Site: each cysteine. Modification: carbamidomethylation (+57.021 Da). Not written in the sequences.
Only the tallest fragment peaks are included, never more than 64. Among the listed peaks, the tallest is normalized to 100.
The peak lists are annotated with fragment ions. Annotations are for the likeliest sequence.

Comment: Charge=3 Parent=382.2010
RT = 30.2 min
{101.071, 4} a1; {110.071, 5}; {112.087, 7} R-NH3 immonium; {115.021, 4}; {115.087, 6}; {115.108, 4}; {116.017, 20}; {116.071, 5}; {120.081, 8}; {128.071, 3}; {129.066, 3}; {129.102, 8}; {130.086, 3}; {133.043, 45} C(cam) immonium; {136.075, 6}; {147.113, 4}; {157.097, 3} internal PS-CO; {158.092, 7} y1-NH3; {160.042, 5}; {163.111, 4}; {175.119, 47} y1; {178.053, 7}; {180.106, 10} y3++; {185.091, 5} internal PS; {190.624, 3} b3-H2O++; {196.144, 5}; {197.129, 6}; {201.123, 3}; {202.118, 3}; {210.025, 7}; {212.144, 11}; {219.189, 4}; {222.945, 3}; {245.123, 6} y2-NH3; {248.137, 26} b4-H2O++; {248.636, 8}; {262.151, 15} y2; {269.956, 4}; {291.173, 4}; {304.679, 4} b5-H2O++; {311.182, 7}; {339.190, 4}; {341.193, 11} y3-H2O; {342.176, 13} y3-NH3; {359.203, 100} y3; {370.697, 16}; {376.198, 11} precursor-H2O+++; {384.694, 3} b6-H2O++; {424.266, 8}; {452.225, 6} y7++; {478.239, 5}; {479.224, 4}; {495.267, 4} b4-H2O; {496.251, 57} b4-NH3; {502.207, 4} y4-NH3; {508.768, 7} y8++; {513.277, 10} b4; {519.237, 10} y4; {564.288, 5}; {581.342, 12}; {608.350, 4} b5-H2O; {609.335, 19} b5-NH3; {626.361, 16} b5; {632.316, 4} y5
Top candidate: QLRDLCPSR, probability 99%
Mods: only the fixed ones
Formula: C46H81N17O15S
Error: -0.6 ppm
Intensity explained: 68%
Bond coverage: 7 of 8
Source protein: Programmed cell death protein 4 (PDCD4, Q53EL6)
Location: 442-450
Neutral mass: 1143.581 Da
Order taken from the database: R3-D4

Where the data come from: Organism of origin: Homo sapiens. Conditions of this sample: material: colon tissue; method: LC-MS/MS, Q Exactive HF. Proteolysis: trypsin. Acquired with HCD fragmentation.